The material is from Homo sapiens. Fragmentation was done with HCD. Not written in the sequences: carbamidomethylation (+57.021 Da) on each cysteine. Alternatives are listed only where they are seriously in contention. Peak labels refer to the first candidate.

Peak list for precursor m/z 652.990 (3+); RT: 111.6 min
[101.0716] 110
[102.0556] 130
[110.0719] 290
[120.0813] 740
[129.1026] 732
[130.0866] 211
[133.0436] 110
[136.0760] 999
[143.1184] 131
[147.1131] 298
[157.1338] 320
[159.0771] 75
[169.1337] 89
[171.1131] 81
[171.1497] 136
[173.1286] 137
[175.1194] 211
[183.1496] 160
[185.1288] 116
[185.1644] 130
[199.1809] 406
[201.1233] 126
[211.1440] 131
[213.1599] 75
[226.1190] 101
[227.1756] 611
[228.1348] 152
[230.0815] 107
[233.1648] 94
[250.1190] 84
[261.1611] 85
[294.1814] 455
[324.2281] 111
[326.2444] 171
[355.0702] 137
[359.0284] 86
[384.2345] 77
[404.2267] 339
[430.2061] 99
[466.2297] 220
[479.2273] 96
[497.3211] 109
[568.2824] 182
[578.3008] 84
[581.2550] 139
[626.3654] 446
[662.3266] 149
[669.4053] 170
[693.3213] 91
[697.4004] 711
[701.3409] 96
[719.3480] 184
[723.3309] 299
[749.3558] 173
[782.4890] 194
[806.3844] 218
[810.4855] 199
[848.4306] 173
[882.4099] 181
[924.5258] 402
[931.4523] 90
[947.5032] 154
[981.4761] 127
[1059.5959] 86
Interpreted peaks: 147.1131 (y1 +K), 294.1814 (y2 +F), 466.2297 (y4 +GD), 581.2550 (y5 +D), 723.3309 (y7 +AA), 384.2345 (b3 +RLN), 497.3211 (b4 +L), 626.3654 (b5 +E), 697.4004 (b6 +A), 810.4855 (b7 +I), 924.5258 (b8 +N), 129.1026 (y1-H2O), 130.0866 (y1-NH3), 669.4053 (a6), 782.4890 (a7), 102.0556 (E immonium), 120.0813 (F immonium), 136.0760 (Y immonium)
Leading candidate: RLNLEAINYM(ox)AADGDFK
ID confidence: 99%
Modified residues: oxidation on M10; Elemental formula: C85H133N23O28S; Monoisotopic mass: 1955.9411 Da; Bonds covered: 11 of 16; Protein match: Galectin-1 (LGALS1, P09382)